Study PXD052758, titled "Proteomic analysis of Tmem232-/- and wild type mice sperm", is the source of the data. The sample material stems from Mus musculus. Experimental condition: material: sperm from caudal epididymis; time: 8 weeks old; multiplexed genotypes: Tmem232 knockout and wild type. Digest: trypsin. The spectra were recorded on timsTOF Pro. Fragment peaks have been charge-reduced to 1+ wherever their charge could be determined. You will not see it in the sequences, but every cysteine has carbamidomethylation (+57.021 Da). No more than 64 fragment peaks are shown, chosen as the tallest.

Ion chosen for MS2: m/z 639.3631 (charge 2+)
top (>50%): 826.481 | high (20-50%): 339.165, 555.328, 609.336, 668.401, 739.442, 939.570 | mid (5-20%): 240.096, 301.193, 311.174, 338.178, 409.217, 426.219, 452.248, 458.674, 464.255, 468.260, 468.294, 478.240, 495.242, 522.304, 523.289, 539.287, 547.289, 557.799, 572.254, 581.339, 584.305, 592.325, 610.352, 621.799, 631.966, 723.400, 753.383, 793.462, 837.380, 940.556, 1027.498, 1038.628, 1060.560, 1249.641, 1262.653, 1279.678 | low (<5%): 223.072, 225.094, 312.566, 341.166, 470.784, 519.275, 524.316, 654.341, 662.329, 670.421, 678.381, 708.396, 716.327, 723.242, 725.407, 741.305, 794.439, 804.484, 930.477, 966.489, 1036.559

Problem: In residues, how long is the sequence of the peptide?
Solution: 12 residues.

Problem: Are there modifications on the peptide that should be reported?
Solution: Yes, list cyclisation to pyroglutamate on the N-terminus.

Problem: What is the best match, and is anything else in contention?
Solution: (pyro)-QQVLSALSHIAK (confidence 99%)

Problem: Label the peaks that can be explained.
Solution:
- y(4), 468.294
- y(5), 555.328
- y(6), 668.401
- y(7), 739.442
- y(8), 826.481
- y(9), 939.570
- y(10), 1038.628
- b(2), 240.096
- b(3), 339.165
- b(4), 452.248
- b(5), 539.287
- b(7), 723.400
- b(10), 1060.560
- b(2)-NH3, 223.072
- b(9)-NH3, 930.477
- b(11)-NH3(2+), 557.799
- a(3), 311.174
- internal-LSH, 338.178
- internal-ALSH, 409.217

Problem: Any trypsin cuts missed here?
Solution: None.

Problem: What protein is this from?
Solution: Sperm-associated antigen 6 (Spag6, Q3V0U9), residues 227 to 238.